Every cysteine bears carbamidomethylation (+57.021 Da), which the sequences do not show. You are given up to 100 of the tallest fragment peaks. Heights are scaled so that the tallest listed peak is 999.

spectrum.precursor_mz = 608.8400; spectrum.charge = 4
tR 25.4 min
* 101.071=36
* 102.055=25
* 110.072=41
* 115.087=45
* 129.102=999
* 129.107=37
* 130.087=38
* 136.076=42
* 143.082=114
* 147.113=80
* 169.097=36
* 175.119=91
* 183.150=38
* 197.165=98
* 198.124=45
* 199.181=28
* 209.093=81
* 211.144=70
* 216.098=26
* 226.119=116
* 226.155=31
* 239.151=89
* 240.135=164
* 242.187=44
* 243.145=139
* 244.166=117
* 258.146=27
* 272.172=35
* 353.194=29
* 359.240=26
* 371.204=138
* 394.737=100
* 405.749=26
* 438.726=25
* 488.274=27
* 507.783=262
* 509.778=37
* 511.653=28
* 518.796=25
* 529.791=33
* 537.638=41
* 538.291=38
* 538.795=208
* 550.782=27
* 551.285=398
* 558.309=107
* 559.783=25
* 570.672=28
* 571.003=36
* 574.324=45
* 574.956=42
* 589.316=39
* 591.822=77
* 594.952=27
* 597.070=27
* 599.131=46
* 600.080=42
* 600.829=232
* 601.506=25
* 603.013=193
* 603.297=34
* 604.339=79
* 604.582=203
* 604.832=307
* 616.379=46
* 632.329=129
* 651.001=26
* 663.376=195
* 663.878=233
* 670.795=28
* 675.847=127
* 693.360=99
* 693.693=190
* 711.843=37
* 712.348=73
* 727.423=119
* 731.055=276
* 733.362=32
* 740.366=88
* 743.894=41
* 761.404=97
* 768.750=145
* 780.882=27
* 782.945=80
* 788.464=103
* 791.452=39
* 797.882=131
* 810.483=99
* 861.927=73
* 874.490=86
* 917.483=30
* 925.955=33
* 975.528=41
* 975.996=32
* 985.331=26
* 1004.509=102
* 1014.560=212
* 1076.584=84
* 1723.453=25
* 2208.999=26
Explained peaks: 175.12 (y1 +R), 272.17 (y2 +P), 509.78 (y9^2), 538.29 (y10^2 +G), 632.33 (y12^2 +ST), 675.85 (y13^2 +S), 740.37 (y14^2 +E), 797.88 (y15^2 +D), 861.93 (y16^2 +K), 574.96 (y16^3), 925.96 (y17^2 +Q), 693.36 (y19^3 +KV), 731.06 (y20^3 +I), 768.75 (y21^3 +I), 242.19 (b2 +KI), 604.34 (prec-H2O^4), 604.58 (prec-NH3^4), 101.07 (immonium Q), 102.06 (immonium E), 604.83 (prec-NH3^4+i), 693.69 (y19^3+i)
Match: KIIKVQKDESSTGSLAMSTRPR
Confidence: confident, 99%
Other candidates: none
Mods: none | Monoisotopic mass: 2431.3217 Da | Precursor error: +3.8 ppm | Matched intensity: 25% | Bonds covered: 13 of 21 | From protein: Nucleolar protein 8 (NOL8, Q76FK4) | Position in protein: 219-240 | Species: Homo sapiens | Observed mass: 2431.331 Da

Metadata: The sample was obtained from Homo sapiens. Recorded for this sample: strain: K562; material: nuclear fraction; extract: total protein; method: nanoLC-MS/MS Q Exactive Plus, data-dependent; fraction: unfractionated. Digest: trypsin. Frag. method: HCD.